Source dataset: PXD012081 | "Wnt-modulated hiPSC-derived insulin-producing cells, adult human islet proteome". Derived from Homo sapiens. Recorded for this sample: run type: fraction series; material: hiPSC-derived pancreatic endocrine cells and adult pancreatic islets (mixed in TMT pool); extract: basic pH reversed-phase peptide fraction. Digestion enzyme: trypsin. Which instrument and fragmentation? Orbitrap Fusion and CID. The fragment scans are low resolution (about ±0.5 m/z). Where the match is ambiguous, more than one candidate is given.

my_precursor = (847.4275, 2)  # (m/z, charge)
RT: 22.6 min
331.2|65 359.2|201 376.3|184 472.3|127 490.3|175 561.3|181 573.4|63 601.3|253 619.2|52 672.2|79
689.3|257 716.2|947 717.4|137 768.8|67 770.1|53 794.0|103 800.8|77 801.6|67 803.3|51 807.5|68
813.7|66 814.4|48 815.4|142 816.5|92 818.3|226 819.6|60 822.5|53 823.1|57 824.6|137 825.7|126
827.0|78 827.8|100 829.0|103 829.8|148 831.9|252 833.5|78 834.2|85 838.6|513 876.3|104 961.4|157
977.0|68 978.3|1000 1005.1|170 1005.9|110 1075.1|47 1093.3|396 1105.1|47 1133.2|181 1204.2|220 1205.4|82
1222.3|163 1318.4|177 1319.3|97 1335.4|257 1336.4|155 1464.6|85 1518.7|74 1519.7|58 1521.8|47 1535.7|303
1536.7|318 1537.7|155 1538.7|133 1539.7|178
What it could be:
1. [TMT6plex]-ELEDC[Carbamidomethyl]EQANK[TMT6plex] - 0.99
Molecular formula: C64[13C]8H118N16[15N]2O26S | Precursor mass error: +0.6 ppm | Share of listed intensity explained: 62% | Bond coverage: 9 of 9 | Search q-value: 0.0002 | From protein: ERO1-like protein beta (ERO1B, Q86YB8) | Position in protein: 126-135 | Species: Homo sapiens | Measured neutral mass: 1692.840 Da | Order not shown by the fragments: none
Marked peaks:
a1 331.2
b1 359.2
y1 376.3
b2 or y2-H2O 472.3
y2 490.3
y3 561.3
a3 573.4
b3 601.3
y4-NH3 672.2
y4 689.3
b4 716.2
b4+i 717.4
y5 818.3
precursor-H2O²⁺ 838.6
b5 876.3
y6 978.3
b6 1005.1
b6+i 1005.9
y7 1093.3
b7 1133.2
b8 1204.2
y8 1222.3
b9 1318.4
b9+i 1319.3
y9 1335.4
y9+i 1336.4